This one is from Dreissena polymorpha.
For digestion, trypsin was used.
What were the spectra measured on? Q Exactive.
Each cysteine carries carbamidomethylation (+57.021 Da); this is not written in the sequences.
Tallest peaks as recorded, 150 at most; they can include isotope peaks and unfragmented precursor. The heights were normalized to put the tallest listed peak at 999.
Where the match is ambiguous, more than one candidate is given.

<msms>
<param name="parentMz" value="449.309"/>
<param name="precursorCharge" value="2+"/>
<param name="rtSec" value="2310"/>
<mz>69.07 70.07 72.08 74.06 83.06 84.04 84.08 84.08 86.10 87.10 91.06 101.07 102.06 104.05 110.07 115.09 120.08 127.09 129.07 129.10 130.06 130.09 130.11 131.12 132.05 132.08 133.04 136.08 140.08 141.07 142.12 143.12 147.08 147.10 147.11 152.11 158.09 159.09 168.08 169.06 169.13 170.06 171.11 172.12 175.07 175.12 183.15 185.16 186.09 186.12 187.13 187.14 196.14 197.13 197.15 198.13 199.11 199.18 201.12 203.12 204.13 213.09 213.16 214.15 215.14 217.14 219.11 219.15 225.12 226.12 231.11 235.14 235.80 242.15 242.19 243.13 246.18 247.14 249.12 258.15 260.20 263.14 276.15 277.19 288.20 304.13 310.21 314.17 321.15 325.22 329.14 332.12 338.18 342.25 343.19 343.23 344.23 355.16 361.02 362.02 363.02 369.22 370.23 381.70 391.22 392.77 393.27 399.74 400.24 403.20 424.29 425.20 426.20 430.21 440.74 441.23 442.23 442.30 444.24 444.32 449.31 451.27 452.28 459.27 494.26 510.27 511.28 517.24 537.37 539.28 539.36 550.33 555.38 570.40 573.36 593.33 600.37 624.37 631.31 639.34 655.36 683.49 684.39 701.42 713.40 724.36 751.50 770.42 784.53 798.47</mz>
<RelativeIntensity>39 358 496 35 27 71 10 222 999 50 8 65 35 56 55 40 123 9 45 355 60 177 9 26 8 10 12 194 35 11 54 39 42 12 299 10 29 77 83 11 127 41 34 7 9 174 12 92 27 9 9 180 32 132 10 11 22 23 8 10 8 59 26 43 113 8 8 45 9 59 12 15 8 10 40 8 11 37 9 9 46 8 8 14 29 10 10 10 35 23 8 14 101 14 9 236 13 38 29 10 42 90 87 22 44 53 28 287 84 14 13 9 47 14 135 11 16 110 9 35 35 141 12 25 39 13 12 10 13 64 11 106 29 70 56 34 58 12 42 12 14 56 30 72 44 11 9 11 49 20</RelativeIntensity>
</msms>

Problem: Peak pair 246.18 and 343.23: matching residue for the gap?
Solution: Taking the difference yields 97.05, in agreement with proline (P), residue mass 97.05.

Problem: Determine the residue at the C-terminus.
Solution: Lysine, K.

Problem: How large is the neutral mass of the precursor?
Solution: 896.603 Da, from (m/z − 1.00728) × 2.

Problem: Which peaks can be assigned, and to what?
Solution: y1 +K 147.11 | y2 +V 246.18 | y3 +P 343.23 | y4 +V 442.30 | y5 +K 570.40 | y6 +I 683.49 | y6++ 342.25 | y7 +T 784.53 | y7++ 392.77 | b2 +IT 215.14 | b5 +IKV 555.38 | b7 +PV 751.50 | y1-H2O 129.10 | y1-NH3 130.09 | y3-H2O 325.22 | y4-H2O 424.29 | y5-NH3++ 277.19 | b2-H2O 197.13 | b3-H2O 310.21 | b5-H2O 537.37 | a2 187.14 | parent++ 449.31 | internal IK 242.19 | P immonium 70.07 | V immonium 72.08 | T immonium 74.06 | K-NH3 immonium 84.08 | L/I immonium 86.10 | L/I immonium isotope 87.10 | y1-H2O isotope 130.11 | y3 isotope 344.23

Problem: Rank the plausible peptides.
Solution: ITIKVPVK
Conf.: 0.99
Probable second peptide in the scan: QGYVIYR (2+, m/z 449.74): y1 175.12 | b2 186.09 | y2 338.18 | y3 451.27 | y4 550.33 | y5 713.40 | b6 724.36 | y6 770.42